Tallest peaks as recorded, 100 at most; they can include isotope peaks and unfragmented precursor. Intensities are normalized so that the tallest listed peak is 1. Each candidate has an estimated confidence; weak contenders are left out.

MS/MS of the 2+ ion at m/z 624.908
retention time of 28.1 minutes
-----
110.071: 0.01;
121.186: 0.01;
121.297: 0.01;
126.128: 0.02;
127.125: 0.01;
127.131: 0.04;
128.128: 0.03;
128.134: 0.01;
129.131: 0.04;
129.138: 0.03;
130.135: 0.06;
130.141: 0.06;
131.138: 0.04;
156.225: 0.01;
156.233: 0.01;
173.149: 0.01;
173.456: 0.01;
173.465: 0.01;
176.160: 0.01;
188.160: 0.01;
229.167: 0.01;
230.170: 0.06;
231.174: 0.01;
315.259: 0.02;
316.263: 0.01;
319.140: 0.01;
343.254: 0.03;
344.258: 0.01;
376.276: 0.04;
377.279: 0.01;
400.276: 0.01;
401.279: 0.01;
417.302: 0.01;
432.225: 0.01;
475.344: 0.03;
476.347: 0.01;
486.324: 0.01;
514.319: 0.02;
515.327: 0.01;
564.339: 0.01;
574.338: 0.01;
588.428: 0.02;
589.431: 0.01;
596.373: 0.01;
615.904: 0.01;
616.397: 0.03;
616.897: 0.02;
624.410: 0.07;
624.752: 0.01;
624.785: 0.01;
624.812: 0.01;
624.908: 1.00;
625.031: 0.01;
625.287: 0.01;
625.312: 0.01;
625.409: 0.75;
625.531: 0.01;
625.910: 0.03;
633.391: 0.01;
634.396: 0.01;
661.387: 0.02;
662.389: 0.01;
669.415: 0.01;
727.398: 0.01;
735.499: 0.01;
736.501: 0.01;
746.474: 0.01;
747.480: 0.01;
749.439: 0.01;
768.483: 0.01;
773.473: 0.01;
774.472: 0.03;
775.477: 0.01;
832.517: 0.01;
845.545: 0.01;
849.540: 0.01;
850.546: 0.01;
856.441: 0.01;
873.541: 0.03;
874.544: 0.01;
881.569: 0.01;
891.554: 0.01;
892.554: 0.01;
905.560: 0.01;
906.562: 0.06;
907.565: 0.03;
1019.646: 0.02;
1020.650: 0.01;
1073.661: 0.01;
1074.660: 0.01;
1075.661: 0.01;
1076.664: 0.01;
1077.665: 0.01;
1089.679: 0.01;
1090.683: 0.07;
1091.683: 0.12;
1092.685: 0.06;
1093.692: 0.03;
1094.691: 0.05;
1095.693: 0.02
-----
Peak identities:
126.128	reporter
127.125	reporter
127.131	reporter
128.128	reporter
128.134	reporter
129.131	reporter
129.138	reporter
130.135	reporter
130.141	reporter
131.138	reporter
230.170	cleaved tag
231.174	cleaved tag isotope
315.259	a1+
316.263	a1+ isotope
319.140	internal-GNF
343.254	b1+
344.258	b1+ isotope
376.276	y1+
377.279	y1+ isotope
400.276	b2+
401.279	b2+ isotope
432.225	internal-GNFI
475.344	y2+
476.347	y2+ isotope
486.324	a3+
514.319	b3+
515.327	b3+ isotope
588.428	y3+
589.431	y3+ isotope
615.904	parent-H2O++
616.397	parent-NH3++
616.897	parent-NH3++ isotope
624.908	parent++
633.391	a4+
634.396	a4+ isotope
661.387	b4+
662.389	b4+ isotope
735.499	y4+
736.501	y4+ isotope
746.474	a5+
747.480	a5+ isotope
774.472	b5+
775.477	b5+ isotope
832.517	y5-NH3+
845.545	a6+
849.540	y5+
850.546	y5+ isotope
873.541	b6+
874.544	b6+ isotope
906.562	y6+
907.565	y6+ isotope
Candidate: [TMT6plex]-IGNFIVK[TMT6plex]
Conf.: 99%
Modifications: a TMT 6/10/11-plex tag on the N-terminus and a TMT 6/10/11-plex tag on K7
Molecular formula: C54[13C]8H103N11[15N]2O13
Calculated monoisotopic mass: 1247.8007 Da
Intensity explained: 58%
Bonds covered: 6 of 6
Protein: Sorbitol dehydrogenase (SORD, Q00796)
Order taken from the database: none

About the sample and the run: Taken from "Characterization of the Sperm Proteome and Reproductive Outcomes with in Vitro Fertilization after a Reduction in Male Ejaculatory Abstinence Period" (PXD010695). Source species: Homo sapiens. Sample details: material: sperm from semen; clinical group: normal. Digestion was done with trypsin. The peptide ions were fragmented by HCD; the mass spectrometer was Orbitrap Fusion.